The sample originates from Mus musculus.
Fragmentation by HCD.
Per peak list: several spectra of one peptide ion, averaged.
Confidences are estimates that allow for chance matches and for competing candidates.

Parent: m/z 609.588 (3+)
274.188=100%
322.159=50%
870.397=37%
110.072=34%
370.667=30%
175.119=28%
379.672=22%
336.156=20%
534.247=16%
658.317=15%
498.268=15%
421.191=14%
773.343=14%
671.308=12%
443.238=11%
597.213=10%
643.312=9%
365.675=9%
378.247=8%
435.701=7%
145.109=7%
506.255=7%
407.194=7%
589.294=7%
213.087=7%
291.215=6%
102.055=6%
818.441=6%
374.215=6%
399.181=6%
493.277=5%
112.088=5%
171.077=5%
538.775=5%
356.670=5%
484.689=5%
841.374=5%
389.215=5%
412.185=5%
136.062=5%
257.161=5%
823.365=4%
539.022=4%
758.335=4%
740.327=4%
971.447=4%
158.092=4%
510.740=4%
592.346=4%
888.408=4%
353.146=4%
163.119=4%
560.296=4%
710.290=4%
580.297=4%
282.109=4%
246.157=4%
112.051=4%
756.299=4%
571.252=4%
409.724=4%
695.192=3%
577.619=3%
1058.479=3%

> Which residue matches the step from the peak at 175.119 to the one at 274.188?
They sit 99.069 apart, and that matches valine (V) (residue mass 99.068).

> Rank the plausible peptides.
[iTRAQ4plex]-TQC[Carbamidomethyl]HSTPDS[Phospho]AEDVR
Match confidence: 99%

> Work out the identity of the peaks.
{"imm E": 102.055, "imm H": 110.072, "imm R-17": 112.088, "intact tag": 145.109, "y1-17": 158.092, "y1": 175.119, "int PD": 213.087, "b1": 246.157, "y2-17": 257.161, "y2": 274.188, "b4^2": 336.156, "b5-18^2": 370.667, "b2": 374.215, "b5^2": 379.672, "y3": 389.215, "b6-18^2": 421.191, "y8-98^2": 435.701, "y8^2": 484.689, "a3": 506.255, "b3": 534.247, "y5": 589.294, "a4": 643.312, "y6-98": 658.317, "b4": 671.308, "int PDS[Phospho]AED": 695.192, "b5-18": 740.327, "y6": 756.299, "b5": 758.335, "y7-98": 773.343, "b6-18": 841.374, "y8-98": 870.397, "y9-98": 971.447, "y10-98": 1058.479}

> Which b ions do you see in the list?
b1, b2, b3, b4 and b5.

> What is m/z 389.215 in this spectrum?
The peak at m/z 389.215 belongs to y3, i.e. the last 3 residues (DVR), charge 1+.

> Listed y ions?
y1, y2, y3, y5, y6 and y8.